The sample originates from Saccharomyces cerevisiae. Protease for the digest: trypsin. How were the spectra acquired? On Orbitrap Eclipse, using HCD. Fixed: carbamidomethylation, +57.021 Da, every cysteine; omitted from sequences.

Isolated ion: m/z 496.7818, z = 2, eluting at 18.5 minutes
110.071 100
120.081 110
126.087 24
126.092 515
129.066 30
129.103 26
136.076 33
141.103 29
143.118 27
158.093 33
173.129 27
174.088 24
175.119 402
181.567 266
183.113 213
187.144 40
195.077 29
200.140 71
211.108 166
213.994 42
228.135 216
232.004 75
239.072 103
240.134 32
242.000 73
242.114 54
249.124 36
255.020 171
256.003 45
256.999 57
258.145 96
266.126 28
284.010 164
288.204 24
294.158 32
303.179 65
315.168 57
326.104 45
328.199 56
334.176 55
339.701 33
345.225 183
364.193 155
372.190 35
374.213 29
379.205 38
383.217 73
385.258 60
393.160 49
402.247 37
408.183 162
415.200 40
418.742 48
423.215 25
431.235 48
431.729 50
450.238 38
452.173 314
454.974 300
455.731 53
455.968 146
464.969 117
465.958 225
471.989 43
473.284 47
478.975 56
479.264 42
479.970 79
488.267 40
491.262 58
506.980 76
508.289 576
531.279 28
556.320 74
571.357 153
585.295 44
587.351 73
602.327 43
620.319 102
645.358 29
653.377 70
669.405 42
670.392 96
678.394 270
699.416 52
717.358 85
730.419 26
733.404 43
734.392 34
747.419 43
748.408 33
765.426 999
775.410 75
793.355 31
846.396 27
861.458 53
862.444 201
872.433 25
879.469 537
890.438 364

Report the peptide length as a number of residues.
A total of 7 residues.

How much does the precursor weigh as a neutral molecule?
991.549 Da, i.e. (m/z − 1.00728) × 2.

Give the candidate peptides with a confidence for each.
LNSK[Acetyl]YK[Acetyl]R
Assignment confidence: 0.90

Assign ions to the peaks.
765.426 -> y5+, 508.289 -> y3+, 879.469 -> y6+, 126.092 -> imm. K(ac)-NH3, 175.119 -> y1+, 678.394 -> y4+, 228.135 -> b2+, 862.444 -> y6-NH3+, 345.225 -> y2+, 211.108 -> b2-NH3+, 258.145 -> internal-SK[Acetyl], 383.217 -> y5++, 200.140 -> a2+, 491.262 -> y3-NH3+, 315.168 -> b3+, 328.199 -> y2-NH3+, 334.176 -> internal-K[Acetyl]Y, 861.458 -> y6-H2O+, 431.729 -> y6-NH3++, 431.235 -> y6-H2O++, 747.419 -> y5-H2O+, 488.267 -> parent-NH3++, 372.190 -> internal-NSK[Acetyl], 158.093 -> y1-NH3+, 339.701 -> y4++, 136.076 -> imm. Y, 240.134 -> internal-SK[Acetyl]-H2O, 374.213 -> y5-H2O++, 143.118 -> imm. K(ac)

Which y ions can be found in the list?
y1, y2, y3, y4, y5 and y6.

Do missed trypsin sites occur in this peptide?
Missed sites: 0.

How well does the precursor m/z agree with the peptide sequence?
Calculation gives m/z 496.7798, hence an error of +4.0 ppm.